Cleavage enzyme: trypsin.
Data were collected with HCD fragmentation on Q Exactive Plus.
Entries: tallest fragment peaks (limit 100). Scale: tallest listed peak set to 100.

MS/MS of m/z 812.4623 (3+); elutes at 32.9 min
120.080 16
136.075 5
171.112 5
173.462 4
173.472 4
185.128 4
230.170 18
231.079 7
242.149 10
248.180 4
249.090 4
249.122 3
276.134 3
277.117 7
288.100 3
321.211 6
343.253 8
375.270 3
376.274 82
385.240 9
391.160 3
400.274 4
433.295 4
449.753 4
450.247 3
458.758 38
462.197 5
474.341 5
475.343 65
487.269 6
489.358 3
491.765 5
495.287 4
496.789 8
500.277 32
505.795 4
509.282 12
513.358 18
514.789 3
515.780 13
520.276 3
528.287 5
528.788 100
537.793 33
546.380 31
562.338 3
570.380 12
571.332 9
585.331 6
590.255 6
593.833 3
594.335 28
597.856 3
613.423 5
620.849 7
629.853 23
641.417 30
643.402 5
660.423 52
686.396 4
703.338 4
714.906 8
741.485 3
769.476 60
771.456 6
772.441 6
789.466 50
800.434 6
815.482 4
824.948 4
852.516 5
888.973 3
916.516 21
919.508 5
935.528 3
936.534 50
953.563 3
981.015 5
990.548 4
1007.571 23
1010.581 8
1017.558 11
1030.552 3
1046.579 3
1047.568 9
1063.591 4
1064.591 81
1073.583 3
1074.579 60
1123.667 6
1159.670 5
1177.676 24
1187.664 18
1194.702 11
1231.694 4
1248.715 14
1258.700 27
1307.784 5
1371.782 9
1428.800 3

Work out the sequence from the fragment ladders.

The precursor at m/z 812.4623, charge 3+, has a neutral mass of 2434.365 Da.

We read the y series from the C-terminus, starting from water plus a proton (19.018):
y1 376.274: +357.256 = K(+229.16)
y2 475.343: +99.069 = V
y3 546.380: +71.037 = A
y4 660.423: +114.043 = N
y5 789.466: +129.043 = E
y6 936.534: +147.068 = F
y7 1007.571: +71.037 = A
y8 1064.591: +57.020 = G
y9 1177.676: +113.085 = L/I
y10 1248.715: +71.039 = A
End of the y ladder to MH+: 1186.66 = residues left unassigned

Here is the b series, read from the N-terminus and starting from a proton (1.007):
b1 343.253: +342.246 = L/I with the terminal +229.16
b2 400.274: +57.021 = G
b3 513.358: +113.084 = L/I
b4 570.380: +57.022 = G
b5 641.417: +71.037 = A
b6 769.476: +128.059 = Q
b7 916.516: +147.040 = M(+15.99)
b8 1017.558: +101.042 = T
b9 1074.579: +57.021 = G
b10 1187.664: +113.085 = L/I
b11 1258.700: +71.036 = A
b12 1371.782: +113.082 = L/I
b13 1428.800: +57.018 = G

So the match is (+229.16)-IGIGAQM(+15.99)TGLALGAFENAVK(+229.16), and its mass works out to 2434.366 Da. The mass differences alone cannot distinguish L from I.

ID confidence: confident, 99%
Peak assignments: imm F 120.080, GI internal 171.112, LA internal 185.128, tag ion 230.170, M(+15.99)T-H2O internal 231.079, IGA internal 242.149, M(+15.99)T internal 249.090, FE-CO internal 249.122, GAF internal 276.134, FE internal 277.117, b1+ 343.253, y1+ 376.274, FEN internal 391.160, b2+ 400.274, AFEN internal 462.197, y2+ 475.343, y7-H2O++ 495.287, b3+ 513.358, y3+ 546.380, b4+ 570.380, a5+ 613.423, b5+ 641.417, y4-NH3+ 643.402, y4+ 660.423, a6+ 741.485, b6+ 769.476, y5-H2O+ 771.456, y5-NH3+ 772.441, y5+ 789.466, y14-H2O++ 824.948, b7-CH4SO+ 852.516, y15-H2O++ 888.973, b7+ 916.516, y6-NH3+ 919.508, y6+ 936.534, b8-CH4SO+ 953.563, y7-NH3+ 990.548, y7+ 1007.571, b9-CH4SO+ 1010.581, b8+ 1017.558, y8-H2O+ 1046.579, y8-NH3+ 1047.568, y8+ 1064.591, b9+ 1074.579, b10-CH4SO+ 1123.667, y9-H2O+ 1159.670, y9+ 1177.676, b10+ 1187.664, b11-CH4SO+ 1194.702, y10-NH3+ 1231.694, y10+ 1248.715, b11+ 1258.700, b12-CH4SO+ 1307.784, b12+ 1371.782, b13+ 1428.800